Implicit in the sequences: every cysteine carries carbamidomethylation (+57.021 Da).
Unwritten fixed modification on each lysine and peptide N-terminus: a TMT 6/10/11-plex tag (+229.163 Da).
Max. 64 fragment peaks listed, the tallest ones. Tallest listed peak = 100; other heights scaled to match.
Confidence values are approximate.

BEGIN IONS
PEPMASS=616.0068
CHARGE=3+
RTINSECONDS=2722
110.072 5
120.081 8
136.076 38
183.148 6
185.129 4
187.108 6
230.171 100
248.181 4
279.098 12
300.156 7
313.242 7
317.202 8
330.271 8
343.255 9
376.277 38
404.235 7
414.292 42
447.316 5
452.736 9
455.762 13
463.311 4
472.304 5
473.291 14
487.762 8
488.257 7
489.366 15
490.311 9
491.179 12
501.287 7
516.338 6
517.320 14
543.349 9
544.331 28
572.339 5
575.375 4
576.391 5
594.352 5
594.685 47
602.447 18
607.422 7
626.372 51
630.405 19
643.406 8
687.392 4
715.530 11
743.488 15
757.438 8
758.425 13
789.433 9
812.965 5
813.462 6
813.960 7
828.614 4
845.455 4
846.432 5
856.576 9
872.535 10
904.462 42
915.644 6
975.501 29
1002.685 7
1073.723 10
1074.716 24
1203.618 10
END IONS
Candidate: LAPDYDALDVAN[Ammonia-loss]K (confidence 75%)
Identified fragments: imm(Y) = 136.076, whole tag = 230.171, DAL internal = 300.156, b1 = 343.255, y1 = 376.277, b2 = 414.292, y2 = 473.291, PDYD internal = 491.179, y3 = 544.331, b4 = 626.372, y5 = 758.425, b5 = 789.433, b6 = 904.462, b7 = 975.501, b9 = 1203.618

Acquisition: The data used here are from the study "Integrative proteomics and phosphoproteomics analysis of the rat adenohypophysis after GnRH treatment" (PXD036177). This sample is of Rattus norvegicus origin. The sample: material: adenohypophysis; multiplexed conditions: negative control and GnRH (gonadorelin) treated. Proteolysis: trypsin. The mass spectrometer used was Q Exactive HF, with HCD as the fragmentation method.